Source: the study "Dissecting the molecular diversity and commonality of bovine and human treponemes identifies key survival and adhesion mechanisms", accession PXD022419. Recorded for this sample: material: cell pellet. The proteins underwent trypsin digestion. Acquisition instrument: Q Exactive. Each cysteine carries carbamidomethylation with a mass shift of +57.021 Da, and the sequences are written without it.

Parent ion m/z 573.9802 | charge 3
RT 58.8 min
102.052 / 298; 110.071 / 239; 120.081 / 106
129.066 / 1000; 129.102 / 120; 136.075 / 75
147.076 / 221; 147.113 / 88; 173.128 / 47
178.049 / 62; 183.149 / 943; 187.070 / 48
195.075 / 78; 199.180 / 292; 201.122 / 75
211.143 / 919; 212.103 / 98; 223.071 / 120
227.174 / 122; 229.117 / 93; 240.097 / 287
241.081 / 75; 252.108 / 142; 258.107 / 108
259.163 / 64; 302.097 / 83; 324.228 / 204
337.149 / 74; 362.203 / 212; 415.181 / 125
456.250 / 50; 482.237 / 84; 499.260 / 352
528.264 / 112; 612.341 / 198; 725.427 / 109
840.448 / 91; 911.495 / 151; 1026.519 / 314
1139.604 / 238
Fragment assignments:
ion	m/z
y1 +K	147.113
y3 +NT	362.203
y4 +H	499.260
y5 +L	612.341
y6 +I	725.427
y7 +D	840.448
y8 +A	911.495
y8^2+	456.250
y9 +D	1026.519
y10 +L	1139.604
b2 +EQ	258.107
y1-H2O	129.102
y4-NH3	482.237
b2-H2O	240.097
b2-NH3	241.081
b3-H2O	337.149
DAD internal	302.097
PLI internal	324.228
LDAD internal	415.181
immonium H	110.071
Peptide candidates:
1) EQPLILDADILHNTK | confident, 99%
Theoretical neutral mass: 1718.9203 Da
Share of listed intensity explained: 39%
Bond coverage: 10 of 14